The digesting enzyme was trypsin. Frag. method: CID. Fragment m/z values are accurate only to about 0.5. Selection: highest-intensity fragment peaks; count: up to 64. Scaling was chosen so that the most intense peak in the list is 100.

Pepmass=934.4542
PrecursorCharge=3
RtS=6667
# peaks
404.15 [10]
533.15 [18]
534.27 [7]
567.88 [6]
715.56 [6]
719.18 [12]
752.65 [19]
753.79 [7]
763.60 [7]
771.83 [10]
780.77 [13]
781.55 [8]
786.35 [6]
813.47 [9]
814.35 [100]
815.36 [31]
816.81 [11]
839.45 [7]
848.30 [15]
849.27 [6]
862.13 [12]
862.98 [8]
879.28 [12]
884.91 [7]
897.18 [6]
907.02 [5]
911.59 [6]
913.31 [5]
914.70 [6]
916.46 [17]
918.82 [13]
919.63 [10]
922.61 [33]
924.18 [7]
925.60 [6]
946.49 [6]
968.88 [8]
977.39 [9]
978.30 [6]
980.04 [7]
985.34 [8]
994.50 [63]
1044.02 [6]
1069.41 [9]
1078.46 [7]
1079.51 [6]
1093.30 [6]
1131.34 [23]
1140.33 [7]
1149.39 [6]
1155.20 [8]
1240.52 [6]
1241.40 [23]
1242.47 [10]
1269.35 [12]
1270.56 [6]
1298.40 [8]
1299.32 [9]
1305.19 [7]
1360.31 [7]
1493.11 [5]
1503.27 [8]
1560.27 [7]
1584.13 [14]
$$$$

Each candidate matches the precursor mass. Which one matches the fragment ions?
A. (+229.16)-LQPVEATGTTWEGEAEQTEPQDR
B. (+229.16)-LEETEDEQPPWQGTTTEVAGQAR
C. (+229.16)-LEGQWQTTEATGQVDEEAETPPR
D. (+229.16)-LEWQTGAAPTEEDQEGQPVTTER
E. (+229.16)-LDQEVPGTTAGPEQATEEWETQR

Answer: E
Matched b and y ion counts: 2 for A, 2 for B, 3 for C, 1 for D and 21 for E.

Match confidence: confident, 99%
Fragment ions:
404.15 → y3+
533.15 → y4+
534.27 → y4+ 13C
719.18 → y5+
752.65 → y12++
771.83 → y13-H2O++
780.77 → y13++
786.35 → a5+
814.35 → b5+
815.36 → b5+ 13C
816.81 → y14++
848.30 → y6+
849.27 → y6+ 13C
968.88 → b17-H2O++ or b17-NH3++
977.39 → y7+
978.30 → y7+ 13C
985.34 → y18-H2O++
994.50 → y18++
1044.02 → y19++
1069.41 → b8+
1078.46 → y8+
1079.51 → y8+ 13C
1131.34 → y9-H2O+
1149.39 → y9+
1305.19 → b22-H2O++